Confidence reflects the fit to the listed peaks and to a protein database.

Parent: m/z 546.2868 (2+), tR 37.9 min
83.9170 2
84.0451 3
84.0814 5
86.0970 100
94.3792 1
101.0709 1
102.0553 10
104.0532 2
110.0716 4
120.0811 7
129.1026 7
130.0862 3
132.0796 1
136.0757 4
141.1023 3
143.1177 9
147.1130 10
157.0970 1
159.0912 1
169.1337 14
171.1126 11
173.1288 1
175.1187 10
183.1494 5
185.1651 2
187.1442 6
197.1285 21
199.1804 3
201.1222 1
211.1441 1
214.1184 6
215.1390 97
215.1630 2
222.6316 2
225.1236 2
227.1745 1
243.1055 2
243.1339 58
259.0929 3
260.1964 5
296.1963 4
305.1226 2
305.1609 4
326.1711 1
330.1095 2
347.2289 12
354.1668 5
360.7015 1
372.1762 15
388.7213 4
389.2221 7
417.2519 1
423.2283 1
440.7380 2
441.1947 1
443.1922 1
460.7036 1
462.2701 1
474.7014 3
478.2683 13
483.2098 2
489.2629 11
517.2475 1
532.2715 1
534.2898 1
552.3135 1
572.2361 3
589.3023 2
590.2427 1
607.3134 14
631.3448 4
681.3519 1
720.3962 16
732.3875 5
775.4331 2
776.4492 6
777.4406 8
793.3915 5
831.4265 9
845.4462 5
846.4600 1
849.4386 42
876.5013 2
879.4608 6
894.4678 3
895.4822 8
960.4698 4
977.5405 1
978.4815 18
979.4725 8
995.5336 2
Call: LEELEMSIK (very strong)
Modified residues: none
Mass error: +0.9 ppm
Bonds covered: 8 of 8
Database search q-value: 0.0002
Observed mass: 1090.559 Da
Order not shown by the fragments: none
Assigned peaks:
- 86.0970: immonium L/I
- 215.1390: a2
- 243.1339: b2
- 849.4386: y7
- 978.4815: y8
- 720.3962: y6
- 372.1762: b3
- 607.3134: y5
- 478.2683: y4
- 347.2289: y3
- 147.1130: y1
- 102.0553: immonium E
- 831.4265: y7-H2O
- 129.1026: y1-H2O
- 354.1668: b3-H2O
- 260.1964: y2
- 84.0814: immonium K-NH3
- 960.4698: y8-H2O
- 259.0929: internal-EE
- 130.0862: y1-NH3
- 84.0451: immonium E-H2O
- 225.1236: b2-H2O
- 589.3023: y5-H2O
- 104.0532: immonium M
- 201.1222: internal-SI
- 173.1288: internal-SI-CO
- 360.7015: y6++

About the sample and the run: The sample derives from Psylliodes chrysocephalus. Conditions of this sample: material: whole body, adult females (pool of 4). Digestion of the proteins employed trypsin. Mass spectrometer: Q Exactive. Fragmentation method: HCD.